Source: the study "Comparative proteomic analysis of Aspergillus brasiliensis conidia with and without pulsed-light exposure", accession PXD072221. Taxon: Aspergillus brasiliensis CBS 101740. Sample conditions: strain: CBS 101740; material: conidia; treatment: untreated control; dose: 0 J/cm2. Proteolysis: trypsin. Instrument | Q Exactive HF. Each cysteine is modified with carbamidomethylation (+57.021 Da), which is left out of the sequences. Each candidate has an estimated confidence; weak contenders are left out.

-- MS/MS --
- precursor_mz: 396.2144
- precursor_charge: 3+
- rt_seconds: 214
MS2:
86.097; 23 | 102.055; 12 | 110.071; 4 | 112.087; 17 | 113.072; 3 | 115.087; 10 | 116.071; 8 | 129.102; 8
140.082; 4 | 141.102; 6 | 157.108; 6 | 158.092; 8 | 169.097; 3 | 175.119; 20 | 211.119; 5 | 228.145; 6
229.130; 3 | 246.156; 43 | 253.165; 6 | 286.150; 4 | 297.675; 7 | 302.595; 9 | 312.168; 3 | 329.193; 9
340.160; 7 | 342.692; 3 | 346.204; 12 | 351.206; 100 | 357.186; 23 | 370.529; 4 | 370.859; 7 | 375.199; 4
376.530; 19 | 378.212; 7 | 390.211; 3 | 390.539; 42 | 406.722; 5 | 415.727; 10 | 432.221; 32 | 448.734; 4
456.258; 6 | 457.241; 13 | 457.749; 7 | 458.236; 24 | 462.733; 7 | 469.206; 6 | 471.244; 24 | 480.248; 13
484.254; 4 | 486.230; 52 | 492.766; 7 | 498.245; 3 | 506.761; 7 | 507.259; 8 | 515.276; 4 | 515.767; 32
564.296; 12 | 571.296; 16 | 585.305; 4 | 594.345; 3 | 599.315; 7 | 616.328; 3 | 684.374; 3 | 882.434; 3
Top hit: RAEELRGEAR
Conf.: 0.99
Next best: nothing close
Elemental formula: C47H83N19O17 | Precursor error: -0.1 ppm | Intensity explained: 77% | Backbone bonds with an ion: 9 of 9 | Protein match: Nephrocystin 3-like N-terminal domain-containing protein (ASPBRDRAFT_162737, A0A1L9U5M6) | Taxon: Aspergillus brasiliensis
Labelled peaks:
imm L/I	86.097
imm E	102.055
imm R-NH3	112.087
y1-H2O	157.108
y1-NH3	158.092
y1	175.119
b2-NH3	211.119
b2	228.145
y2-NH3	229.130
y2	246.156
y5-NH3^2+	286.150
a3	329.193
b3-NH3	340.160
y6-NH3^2+	342.692
y6^2+	351.206
b3	357.186
y3	375.199
b6^2+	378.212
prec-H2O^3+	390.211
prec-NH3^3+	390.539
b7^2+	406.722
y7^2+	415.727
y4	432.221
int ELRG	456.258
a4	458.236
b8-NH3^2+	462.733
b4-NH3	469.206
b8^2+	471.244
y8^2+	480.248
b4	486.230
b9-NH3^2+	498.245
b9^2+	506.761
y9-NH3^2+	507.259
y9^2+	515.767
y5-NH3	571.296
b5	599.315
y6-NH3	684.374